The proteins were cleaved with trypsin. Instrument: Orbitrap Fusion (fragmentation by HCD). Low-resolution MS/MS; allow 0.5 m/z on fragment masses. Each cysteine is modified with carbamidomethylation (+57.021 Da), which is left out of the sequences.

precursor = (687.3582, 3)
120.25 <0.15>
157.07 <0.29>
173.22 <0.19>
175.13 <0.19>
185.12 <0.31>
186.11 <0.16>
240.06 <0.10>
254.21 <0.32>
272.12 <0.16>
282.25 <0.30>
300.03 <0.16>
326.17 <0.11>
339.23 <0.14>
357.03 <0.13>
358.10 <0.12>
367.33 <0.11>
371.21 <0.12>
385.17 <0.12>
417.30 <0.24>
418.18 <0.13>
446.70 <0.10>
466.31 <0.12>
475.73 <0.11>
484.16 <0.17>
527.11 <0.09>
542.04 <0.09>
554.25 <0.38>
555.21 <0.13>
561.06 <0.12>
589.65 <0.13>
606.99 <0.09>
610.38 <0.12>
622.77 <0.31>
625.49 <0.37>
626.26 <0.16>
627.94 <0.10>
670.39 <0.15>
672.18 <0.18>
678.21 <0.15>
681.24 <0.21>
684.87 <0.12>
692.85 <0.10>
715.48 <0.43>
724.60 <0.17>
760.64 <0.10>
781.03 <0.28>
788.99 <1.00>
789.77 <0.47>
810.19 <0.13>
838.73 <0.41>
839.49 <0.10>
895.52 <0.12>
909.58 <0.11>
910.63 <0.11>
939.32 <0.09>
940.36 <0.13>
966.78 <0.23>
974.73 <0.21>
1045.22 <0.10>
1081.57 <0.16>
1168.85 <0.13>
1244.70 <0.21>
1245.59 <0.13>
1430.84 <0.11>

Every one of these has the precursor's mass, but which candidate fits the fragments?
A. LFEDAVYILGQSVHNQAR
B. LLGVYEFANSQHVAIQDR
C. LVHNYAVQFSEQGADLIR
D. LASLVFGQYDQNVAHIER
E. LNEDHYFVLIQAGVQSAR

LASLVFGQYDQNVAHIER, labeled D.

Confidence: 99%
Annotation:
immonium F: 120.25
y1-H2O+ or a2+: 157.07
y1+: 175.13
b2+: 185.12
b3-H2O+: 254.21
b3+: 272.12
b4-H2O+: 367.33
b4+: 385.17
y3+: 417.30
b5-H2O+: 466.31
b5+ or y8++: 484.16
y4+: 554.25
y4+ 13C: 555.21
y10++: 622.77
y5+: 625.49
b7-H2O+: 670.39
y12++: 715.48
y6+: 724.60
y13++: 788.99
y14++ or y7+: 838.73
y8+: 966.78
y9+: 1081.57
y10+: 1244.70
y10+ 13C: 1245.59